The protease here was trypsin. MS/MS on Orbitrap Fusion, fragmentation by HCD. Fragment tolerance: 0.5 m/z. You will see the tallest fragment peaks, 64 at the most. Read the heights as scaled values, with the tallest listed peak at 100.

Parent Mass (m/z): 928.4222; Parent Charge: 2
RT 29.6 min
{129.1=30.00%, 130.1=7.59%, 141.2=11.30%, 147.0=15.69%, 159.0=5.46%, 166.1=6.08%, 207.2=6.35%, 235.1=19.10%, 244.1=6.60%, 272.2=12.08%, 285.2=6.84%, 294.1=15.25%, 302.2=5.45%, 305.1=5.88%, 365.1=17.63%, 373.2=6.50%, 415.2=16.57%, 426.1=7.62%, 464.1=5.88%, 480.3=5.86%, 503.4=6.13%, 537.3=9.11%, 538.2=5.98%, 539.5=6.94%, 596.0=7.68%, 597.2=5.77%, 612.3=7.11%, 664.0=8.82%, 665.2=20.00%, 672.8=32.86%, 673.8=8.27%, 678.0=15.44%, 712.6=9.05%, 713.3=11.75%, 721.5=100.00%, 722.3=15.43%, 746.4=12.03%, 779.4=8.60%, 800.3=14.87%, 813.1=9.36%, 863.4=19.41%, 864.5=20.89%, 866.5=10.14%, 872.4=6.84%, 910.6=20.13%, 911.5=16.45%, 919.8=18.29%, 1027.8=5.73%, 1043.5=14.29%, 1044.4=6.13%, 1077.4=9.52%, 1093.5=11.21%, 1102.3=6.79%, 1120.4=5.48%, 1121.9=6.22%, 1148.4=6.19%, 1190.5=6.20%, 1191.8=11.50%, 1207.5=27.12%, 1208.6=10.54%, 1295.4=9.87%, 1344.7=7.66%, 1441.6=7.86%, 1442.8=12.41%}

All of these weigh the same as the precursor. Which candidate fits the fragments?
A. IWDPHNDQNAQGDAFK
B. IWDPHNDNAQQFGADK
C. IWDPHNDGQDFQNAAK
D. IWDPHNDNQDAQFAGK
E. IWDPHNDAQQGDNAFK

The answer is IWDPHNDQNAQGDAFK, option A. A count of matched b and y ions gives 20 for A, 14 for B, 10 for C, 11 for D and 15 for E.

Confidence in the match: 0.98
Fragment annotation:
721.5,y13²⁺
672.8,y12²⁺
129.1,y1-H2O
1207.5,y11
665.2,y6
365.1,y3
415.2,b3
147.0,y1
294.1,y2
272.2,a2
746.4,b13²⁺ or b6-NH3
1093.5,y10
1208.6,y11 isotope
537.3,y5
1441.6,y13
426.1,y8²⁺
872.4,y15²⁺
1102.3,b9-H2O
1190.5,y11-NH3
480.3,y4
1120.4,b9
159.0,Imm-W